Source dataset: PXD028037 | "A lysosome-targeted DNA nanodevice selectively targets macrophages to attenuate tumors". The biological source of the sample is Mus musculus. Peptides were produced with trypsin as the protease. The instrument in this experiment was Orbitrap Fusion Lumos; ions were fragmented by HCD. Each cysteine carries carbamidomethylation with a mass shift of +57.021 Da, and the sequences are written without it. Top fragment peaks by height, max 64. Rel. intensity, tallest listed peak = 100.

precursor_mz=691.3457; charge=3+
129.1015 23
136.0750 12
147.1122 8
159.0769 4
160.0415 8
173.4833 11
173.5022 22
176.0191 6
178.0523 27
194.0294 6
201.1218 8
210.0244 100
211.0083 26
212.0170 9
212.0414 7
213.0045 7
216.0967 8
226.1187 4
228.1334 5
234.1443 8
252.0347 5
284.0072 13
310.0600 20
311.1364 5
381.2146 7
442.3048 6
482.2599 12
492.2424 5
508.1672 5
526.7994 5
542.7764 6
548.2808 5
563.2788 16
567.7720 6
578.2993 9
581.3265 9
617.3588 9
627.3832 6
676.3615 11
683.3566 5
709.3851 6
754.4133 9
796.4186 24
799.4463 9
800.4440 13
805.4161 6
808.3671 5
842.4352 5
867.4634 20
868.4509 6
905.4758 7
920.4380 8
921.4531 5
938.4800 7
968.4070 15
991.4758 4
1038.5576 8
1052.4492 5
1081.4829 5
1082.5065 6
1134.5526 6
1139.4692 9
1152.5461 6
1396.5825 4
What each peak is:
- y1, 147.1122
- y2, 234.1443
- y3, 381.2146
- y4, 482.2599
- y5, 581.3265
- y6, 709.3851
- y7, 796.4186
- y8, 867.4634
- y9, 938.4800
- b4, 442.3048
- b6, 627.3832
- b8, 905.4758
- b10, 1134.5526
- b10^2, 567.7720
- y1-H2O, 129.1015
- y9-NH3, 921.4531
- int. YDND, 508.1672
- imm Y, 136.0750
Best hit: KLSIGQYDNDAASQVTFSK (confidence 0.99)
Molecular formula: C90H142N24O32
Intensity explained: 26%
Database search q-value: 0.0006
Source protein: Tensin-3 (Tns3, Q5SSZ5)
Location: 767-785
Taxon: Mus musculus
Residues whose order the peaks leave open: K1-I4, G5-Q6, Y7-D8, N9-D10